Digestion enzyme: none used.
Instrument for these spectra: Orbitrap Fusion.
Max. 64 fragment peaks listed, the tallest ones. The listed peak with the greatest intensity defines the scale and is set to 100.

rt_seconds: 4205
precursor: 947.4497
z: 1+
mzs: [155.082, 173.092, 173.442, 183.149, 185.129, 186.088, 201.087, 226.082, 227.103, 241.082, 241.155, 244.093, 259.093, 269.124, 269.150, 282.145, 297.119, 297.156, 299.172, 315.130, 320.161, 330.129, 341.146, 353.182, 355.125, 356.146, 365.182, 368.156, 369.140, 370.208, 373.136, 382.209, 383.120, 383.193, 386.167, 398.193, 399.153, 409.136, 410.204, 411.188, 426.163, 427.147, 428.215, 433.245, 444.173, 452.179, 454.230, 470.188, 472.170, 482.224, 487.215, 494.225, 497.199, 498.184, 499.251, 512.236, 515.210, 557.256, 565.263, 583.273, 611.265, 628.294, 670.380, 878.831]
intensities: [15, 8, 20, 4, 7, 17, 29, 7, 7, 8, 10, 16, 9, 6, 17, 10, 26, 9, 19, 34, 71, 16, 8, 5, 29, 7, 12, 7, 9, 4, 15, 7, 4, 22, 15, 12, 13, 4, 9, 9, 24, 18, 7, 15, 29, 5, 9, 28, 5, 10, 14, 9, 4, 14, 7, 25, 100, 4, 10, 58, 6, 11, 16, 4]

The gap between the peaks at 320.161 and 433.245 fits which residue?
A difference of 113.084 is observed; it matches leucine or isoleucine (L/I), residue mass 113.084.

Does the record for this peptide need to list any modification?
None to report.

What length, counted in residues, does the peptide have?
9 residues.

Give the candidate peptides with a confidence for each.
AEENALPGF
ID confidence: 99%

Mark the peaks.
173.092 -> a2 | 201.087 -> b2 | 297.119 -> ENA-H2O internal | 299.172 -> NAL internal | 315.130 -> ENA internal | 320.161 -> y3 | 330.129 -> b3 | 355.125 -> EEN-H2O internal | 373.136 -> EEN internal | 426.163 -> b4-H2O | 427.147 -> b4-NH3 | 428.215 -> ENAL internal | 433.245 -> y4 | 444.173 -> b4 | 487.215 -> a5 | 497.199 -> b5-H2O | 498.184 -> b5-NH3 | 515.210 -> b5 | 611.265 -> b6-NH3 | 628.294 -> b6

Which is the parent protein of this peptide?
Phosphopantothenate--cysteine ligase (PPCS, Q9HAB8), residues 120 to 128.

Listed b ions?
b2, b3, b4, b5 and b6.

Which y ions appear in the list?
y3 and y4.

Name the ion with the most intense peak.
It is b5 at m/z 515.210: the first 5 residues (AEENA), charge 1+.